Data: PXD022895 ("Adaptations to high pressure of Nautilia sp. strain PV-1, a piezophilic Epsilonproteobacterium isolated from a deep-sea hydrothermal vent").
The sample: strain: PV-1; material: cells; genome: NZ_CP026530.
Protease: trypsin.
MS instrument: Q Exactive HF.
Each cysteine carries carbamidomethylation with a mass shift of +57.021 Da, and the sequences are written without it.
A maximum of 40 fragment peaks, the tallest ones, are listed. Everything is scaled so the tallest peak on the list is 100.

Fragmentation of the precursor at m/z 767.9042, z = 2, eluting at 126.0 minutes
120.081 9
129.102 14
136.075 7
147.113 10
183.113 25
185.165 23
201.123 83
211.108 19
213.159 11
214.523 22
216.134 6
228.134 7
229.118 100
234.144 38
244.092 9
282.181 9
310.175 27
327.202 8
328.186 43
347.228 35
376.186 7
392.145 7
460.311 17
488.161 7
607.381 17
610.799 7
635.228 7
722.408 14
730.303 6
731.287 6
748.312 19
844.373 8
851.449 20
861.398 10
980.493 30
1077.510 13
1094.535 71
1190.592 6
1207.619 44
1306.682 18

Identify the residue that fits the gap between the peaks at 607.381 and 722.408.
The difference is 115.027, which corresponds to aspartate (D), residue mass 115.027.

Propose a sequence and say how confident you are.
EVVLNEEDFIISK
Confidence in the match: confident

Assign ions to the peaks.
147.113  y1
234.144  y2
347.228  y3
460.311  y4
607.381  y5
722.408  y6
851.449  y7
980.493  y8
1094.535  y9
1207.619  y10
1306.682  y11
229.118  b2
328.186  b3
129.102  y1-H2O
216.134  y2-H2O
1077.510  y9-NH3
1190.592  y10-NH3
211.108  b2-H2O
310.175  b3-H2O
201.123  a2
185.165  int VL-CO
213.159  int VL
228.134  int LN
244.092  int NE
327.202  int VLN
376.186  int DFI
392.145  int EDF
488.161  int NEED
120.081  immonium F

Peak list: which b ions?
b2 and b3.